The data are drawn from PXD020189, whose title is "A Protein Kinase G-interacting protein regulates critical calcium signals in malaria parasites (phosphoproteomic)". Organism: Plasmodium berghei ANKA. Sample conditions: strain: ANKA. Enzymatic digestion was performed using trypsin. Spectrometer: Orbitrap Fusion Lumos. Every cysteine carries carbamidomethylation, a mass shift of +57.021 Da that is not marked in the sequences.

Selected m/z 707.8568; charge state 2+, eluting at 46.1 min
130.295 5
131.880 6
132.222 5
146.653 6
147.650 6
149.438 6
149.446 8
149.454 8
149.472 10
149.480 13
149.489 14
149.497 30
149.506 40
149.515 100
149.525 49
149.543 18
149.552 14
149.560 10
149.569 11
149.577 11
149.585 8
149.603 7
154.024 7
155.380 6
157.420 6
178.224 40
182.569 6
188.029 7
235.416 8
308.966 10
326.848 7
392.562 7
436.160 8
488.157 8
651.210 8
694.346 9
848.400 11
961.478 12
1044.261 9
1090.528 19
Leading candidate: NPIELTNEEVEK (90%)
Modifications: none
Molecular formula: C60H99N15O24
Monoisotopic mass: 1413.6987 Da
Precursor mass error: +0.2 ppm
Explained intensity: 7%
Organism: Plasmodium berghei
Order not fixed by the main ion series: N1-I3, T6-K12
Peak annotations:
130.295 5 none
131.880 6 none
132.222 5 none
146.653 6 none
147.650 6 none
149.438 6 none
149.446 8 none
149.454 8 none
149.472 10 none
149.480 13 none
149.489 14 none
149.497 30 none
149.506 40 none
149.515 100 none
149.525 49 none
149.543 18 none
149.552 14 none
149.560 10 none
149.569 11 none
149.577 11 none
149.585 8 none
149.603 7 none
154.024 7 none
155.380 6 none
157.420 6 none
178.224 40 none
182.569 6 none
188.029 7 none
235.416 8 none
308.966 10 none
326.848 7 none
392.562 7 none
436.160 8 none
488.157 8 none
651.210 8 none
694.346 9 none
848.400 11 y7
961.478 12 y8
1044.261 9 none
1090.528 19 y9